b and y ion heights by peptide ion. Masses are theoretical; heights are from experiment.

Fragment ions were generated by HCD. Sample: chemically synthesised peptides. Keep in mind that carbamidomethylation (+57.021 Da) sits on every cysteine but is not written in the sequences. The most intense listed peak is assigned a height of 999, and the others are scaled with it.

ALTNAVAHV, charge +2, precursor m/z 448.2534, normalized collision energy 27
118.086, 20 = y1; 185.128, 380 = b2;
255.145, 220 = y2; 286.176, 80 = b3;
305.669, 20 = y6^2; 326.182, 260 = y3;
356.193, 150 = y7^2; 389.714, 20 = b8^2;
400.219, 10 = b4; 412.735, 40 = y8^2;
425.251, 190 = y4; 471.256, 20 = b5;
496.288, 260 = y5; 610.331, 340 = y6;
711.378, 999 = y7; 778.421, 10 = b8;
824.462, 20 = y8

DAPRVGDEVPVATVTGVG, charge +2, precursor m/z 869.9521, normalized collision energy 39
175.108, 90 = y2; 187.071, 40 = b2;
333.177, 30 = y4; 440.225, 40 = b4;
470.230, 90 = b9^2; 518.757, 190 = b10^2;
533.293, 20 = y6; 539.294, 10 = b5;
568.291, 20 = b11^2; 596.315, 120 = b6;
603.809, 20 = b12^2; 654.333, 50 = b13^2;
711.342, 320 = b7; 840.385, 679 = b8;
939.453, 999 = b9; 1036.506, 20 = b10;
1135.574, 110 = b11; 1206.611, 90 = b12;
1307.659, 40 = b13; 1406.727, 10 = b14

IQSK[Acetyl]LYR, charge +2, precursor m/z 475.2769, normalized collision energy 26
175.119, 50 = y1; 242.150, 230 = b2;
329.182, 20 = b3; 338.182, 90 = y2;
354.706, 20 = y5^2; 418.735, 90 = y6^2;
451.266, 70 = y3; 621.372, 70 = y4;
708.404, 999 = y5; 836.462, 230 = y6

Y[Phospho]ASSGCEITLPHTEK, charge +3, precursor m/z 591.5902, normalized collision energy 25
147.113, 20 = y1; 276.155, 10 = y2;
306.161, 60 = y5^2; 315.074, 290 = b2;
362.703, 30 = y6^2; 377.203, 40 = y3;
402.106, 120 = b3; 413.227, 30 = y7^2;
469.769, 30 = y8^2; 489.138, 10 = b4;
514.262, 40 = y4; 534.290, 30 = y9^2;
546.160, 10 = b5; 611.315, 500 = y5;
614.306, 80 = y10^2; 642.816, 240 = y11^2;
686.332, 310 = y12^2; 706.190, 10 = b6;
724.399, 120 = y6; 729.848, 999 = y13^2;
765.367, 160 = y14^2; 825.446, 300 = y7;
835.233, 50 = b7; 938.531, 90 = y8;
948.317, 20 = b8; 1049.365, 20 = b9;
1067.573, 50 = y9

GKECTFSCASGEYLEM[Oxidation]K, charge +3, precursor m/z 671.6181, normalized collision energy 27
147.113, 100 = y1; 186.124, 150 = b2;
294.148, 270 = y2; 315.166, 30 = b3;
350.173, 40 = y5^2; 362.160, 20 = b6^2;
405.676, 130 = b7^2; 423.191, 290 = y3;
443.205, 40 = y7^2; 475.197, 40 = b4;
485.691, 90 = b8^2; 486.721, 160 = y8^2;
521.210, 130 = b9^2; 522.239, 40 = y9^2;
536.275, 370 = y4; 564.726, 110 = b10^2;
576.245, 110 = b5; 593.237, 120 = b11^2;
602.255, 120 = y10^2; 645.771, 70 = y11^2;
699.338, 729 = y5; 723.313, 190 = b6;
739.290, 30 = b13^2; 795.832, 30 = b14^2;
810.345, 240 = b7; 828.381, 260 = y6;
885.402, 869 = y7; 970.376, 190 = b8;
972.434, 999 = y8; 1041.413, 250 = b9;
1043.471, 360 = y9; 1128.445, 90 = b10;
1185.466, 30 = b11; 1203.502, 30 = y10;
1290.534, 30 = y11; 1314.509, 30 = b12

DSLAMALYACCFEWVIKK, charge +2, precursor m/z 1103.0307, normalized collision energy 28
147.113, 100 = y1; 203.066, 50 = b2;
275.208, 400 = y2; 316.150, 360 = b3;
387.187, 779 = b4; 388.292, 410 = y3;
487.360, 230 = y4; 518.228, 390 = b5;
589.265, 999 = b6; 670.828, 20 = y10^2;
673.440, 250 = y5; 702.349, 569 = b7;
752.360, 130 = y11^2; 802.482, 70 = y6;
808.902, 160 = y12^2; 844.420, 250 = y13^2;
865.412, 230 = b8; 909.941, 310 = y14^2;
936.450, 190 = b9; 945.459, 320 = y15^2;
949.551, 90 = y7; 1002.001, 80 = y16^2;
1045.517, 90 = y17^2; 1096.480, 40 = b10;
1109.581, 170 = y8; 1256.511, 20 = b11;
1269.612, 549 = y9; 1340.649, 929 = y10;
1503.712, 809 = y11; 1532.622, 50 = b13;
1616.796, 330 = y12; 1687.833, 190 = y13;
1818.874, 80 = y14

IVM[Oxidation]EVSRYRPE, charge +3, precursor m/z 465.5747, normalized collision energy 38
148.060, 714 = y1; 213.160, 285 = b2;
245.113, 999 = y2; 360.693, 95 = y5^2;
401.214, 190 = y3; 404.209, 143 = y6^2;
453.743, 856 = y7^2; 518.265, 809 = y8^2;
564.278, 333 = y4; 588.306, 619 = b5;
591.782, 856 = y9^2; 624.332, 95 = b10^2;
641.316, 666 = y10^2

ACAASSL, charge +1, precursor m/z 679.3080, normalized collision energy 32
132.102, 10 = y1; 219.134, 80 = y2;
232.075, 430 = b2; 303.112, 999 = b3;
306.166, 40 = y3; 374.149, 200 = b4;
377.203, 20 = y4; 448.240, 20 = y5;
461.181, 50 = b5; 548.213, 20 = b6;
608.271, 20 = y6

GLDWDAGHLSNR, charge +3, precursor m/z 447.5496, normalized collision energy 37
171.113, 400 = b2; 175.119, 320 = y1;
286.140, 70 = b3; 289.162, 90 = y2;
313.672, 380 = y5^2; 342.183, 230 = y6^2;
376.194, 759 = y3; 377.701, 230 = y7^2;
435.215, 200 = y8^2; 489.278, 999 = y4;
528.255, 30 = y9^2; 585.768, 30 = y10^2;
626.337, 330 = y5; 683.358, 639 = y6;
754.395, 659 = y7; 869.422, 659 = y8

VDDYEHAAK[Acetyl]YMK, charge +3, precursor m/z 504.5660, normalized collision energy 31
147.113, 210 = y1; 215.103, 110 = b2;
278.153, 130 = y2; 441.217, 120 = y3;
445.731, 360 = y7^2; 510.253, 90 = y8^2;
591.784, 220 = y9^2; 611.322, 100 = y4;
649.298, 430 = y10^2; 682.359, 210 = y5;
706.811, 999 = y11^2; 753.396, 350 = y6;
890.455, 310 = y7; 1019.498, 100 = y8;
1071.474, 10 = b9; 1182.561, 10 = y9

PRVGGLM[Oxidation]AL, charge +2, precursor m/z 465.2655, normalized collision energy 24
132.102, 180 = y1; 203.139, 300 = y2;
254.161, 50 = b2; 290.682, 30 = b6^2;
350.174, 60 = y3; 353.230, 10 = b3;
364.200, 999 = b7^2; 399.718, 709 = b8^2;
410.251, 20 = b4; 467.272, 20 = b5;
580.357, 260 = b6; 676.370, 30 = y7;
727.392, 480 = b7; 798.429, 310 = b8;
832.471, 20 = y8

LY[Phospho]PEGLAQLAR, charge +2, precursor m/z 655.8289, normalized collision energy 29
175.119, 30 = y1; 246.156, 20 = y2;
357.121, 659 = b2; 359.240, 30 = y3;
429.246, 10 = y8^2; 477.772, 589 = y9^2;
487.299, 50 = y4; 558.336, 120 = y5;
583.216, 20 = b4; 599.287, 70 = y10^2;
671.420, 30 = y6; 728.441, 230 = y7;
753.322, 30 = b6; 857.484, 80 = y8;
954.537, 999 = y9; 1197.566, 20 = y10

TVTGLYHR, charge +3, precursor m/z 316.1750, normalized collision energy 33
156.593, 50 = y2^2; 175.119, 999 = y1;
201.123, 90 = b2; 238.124, 100 = y3^2;
294.666, 80 = y4^2; 312.178, 500 = y2;
323.177, 80 = y5^2; 373.701, 40 = y6^2;
475.241, 939 = y3; 588.325, 250 = y4;
645.347, 470 = y5; 746.394, 130 = y6

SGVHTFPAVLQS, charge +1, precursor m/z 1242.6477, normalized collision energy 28
234.108, 20 = y2; 347.193, 40 = y3;
381.188, 230 = b4; 482.236, 470 = b5;
614.351, 619 = y6; 629.304, 999 = b6;
726.357, 70 = b7; 761.419, 290 = y7;
797.394, 280 = b8; 862.467, 40 = y8;
896.462, 639 = b9; 999.526, 180 = y9;
1009.547, 460 = b10; 1098.594, 30 = y10;
1137.605, 390 = b11; 1155.616, 30 = y11